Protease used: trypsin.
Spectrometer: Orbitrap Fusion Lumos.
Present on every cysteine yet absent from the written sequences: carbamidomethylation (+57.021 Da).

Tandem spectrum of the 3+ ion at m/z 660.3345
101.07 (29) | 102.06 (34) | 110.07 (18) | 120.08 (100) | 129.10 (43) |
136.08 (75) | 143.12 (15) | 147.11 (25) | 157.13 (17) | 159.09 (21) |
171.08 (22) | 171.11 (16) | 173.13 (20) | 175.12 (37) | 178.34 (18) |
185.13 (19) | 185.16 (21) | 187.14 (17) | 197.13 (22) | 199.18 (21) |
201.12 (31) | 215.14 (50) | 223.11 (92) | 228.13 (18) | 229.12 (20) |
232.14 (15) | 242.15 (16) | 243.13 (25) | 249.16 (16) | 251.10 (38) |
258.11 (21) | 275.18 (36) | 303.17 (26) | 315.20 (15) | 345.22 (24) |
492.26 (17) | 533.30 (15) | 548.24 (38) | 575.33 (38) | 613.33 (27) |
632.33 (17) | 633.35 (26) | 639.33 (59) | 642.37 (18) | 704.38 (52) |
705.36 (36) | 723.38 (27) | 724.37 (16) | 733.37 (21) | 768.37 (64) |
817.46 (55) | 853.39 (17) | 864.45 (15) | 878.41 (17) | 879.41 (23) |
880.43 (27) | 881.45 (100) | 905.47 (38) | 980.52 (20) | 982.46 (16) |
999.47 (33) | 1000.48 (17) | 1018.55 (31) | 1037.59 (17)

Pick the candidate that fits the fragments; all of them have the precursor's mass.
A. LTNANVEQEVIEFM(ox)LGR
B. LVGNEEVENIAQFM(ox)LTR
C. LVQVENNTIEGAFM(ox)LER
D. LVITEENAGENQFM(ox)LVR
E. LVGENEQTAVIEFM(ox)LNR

A - LTNANVEQEVIEFM(ox)LGR. b and y ions matched to peaks: 12 for A, 1 for B, 1 for C, 1 for D and 1 for E.

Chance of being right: 99%
Identified fragments: imm. Q (101.07), imm. E (102.06), imm. F (120.08), y1+ (175.12), a2+ (187.14), b2-H2O+ (197.13), b2+ (215.14), y2+ (232.14), y3+ (345.22), y4+ (492.26), y5-CH4SO+ (575.33), b6+ (613.33), y5+ (639.33), y6-CH4SO+ (704.38), b7-H2O+ (724.37), y12++ (733.37), y6+ (768.37), y7-CH4SO+ (817.46), y7+ (881.45), y8+ (980.52), b9-NH3+ (982.46), b9+ (999.47)